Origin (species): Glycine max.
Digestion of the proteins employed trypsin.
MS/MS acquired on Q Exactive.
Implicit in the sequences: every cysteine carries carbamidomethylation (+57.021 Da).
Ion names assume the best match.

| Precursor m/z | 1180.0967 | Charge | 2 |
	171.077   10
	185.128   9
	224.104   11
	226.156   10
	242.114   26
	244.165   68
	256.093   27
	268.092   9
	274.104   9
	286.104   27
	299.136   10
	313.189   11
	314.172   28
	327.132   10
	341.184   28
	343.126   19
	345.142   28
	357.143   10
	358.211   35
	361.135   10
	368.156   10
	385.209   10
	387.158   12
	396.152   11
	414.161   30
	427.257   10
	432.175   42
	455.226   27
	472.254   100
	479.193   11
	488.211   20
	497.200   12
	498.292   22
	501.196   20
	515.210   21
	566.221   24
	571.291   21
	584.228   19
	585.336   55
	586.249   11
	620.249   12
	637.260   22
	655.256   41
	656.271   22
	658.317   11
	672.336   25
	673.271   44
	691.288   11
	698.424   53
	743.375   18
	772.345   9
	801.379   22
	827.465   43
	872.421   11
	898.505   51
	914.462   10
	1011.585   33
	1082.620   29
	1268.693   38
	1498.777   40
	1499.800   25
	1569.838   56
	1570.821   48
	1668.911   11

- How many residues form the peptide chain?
  Residues: 23.

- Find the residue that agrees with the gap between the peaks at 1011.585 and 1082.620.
  A residue mass of 71.037, that of alanine (A), matches the observed gap of 71.035.

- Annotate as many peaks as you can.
  185.128 -> int AL, 226.156 -> y2-18, 244.165 -> y2, 256.093 -> int GTD-18, 274.104 -> int GTD, 299.136 -> b4-18, 314.172 -> int LAE, 341.184 -> y3-17, 345.142 -> int AGTD, 358.211 -> y3, 361.135 -> int GTDS, 385.209 -> int ALAE, 414.161 -> b5-18, 427.257 -> int LAEL, 432.175 -> b5, 455.226 -> y4-17, 472.254 -> y4, 501.196 -> b6-18, 585.336 -> y5, 620.249 -> b7, 673.271 -> b8-18, 691.288 -> b8, 698.424 -> y6, 772.345 -> b9-18, 827.465 -> y7, 898.505 -> y8, 1011.585 -> y9, 1082.620 -> y10, 1268.693 -> y11, 1498.777 -> y13, 1569.838 -> y14, 1668.911 -> y15

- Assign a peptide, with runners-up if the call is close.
  SAGTDSTAVATEWALAELINNPK
Certainty: 99%
Competing matches: -

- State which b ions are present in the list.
  b5, b7 and b8.

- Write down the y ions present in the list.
  y2, y3, y4, y5, y6, y7, y8, y9, y10, y11, y13, y14 and y15.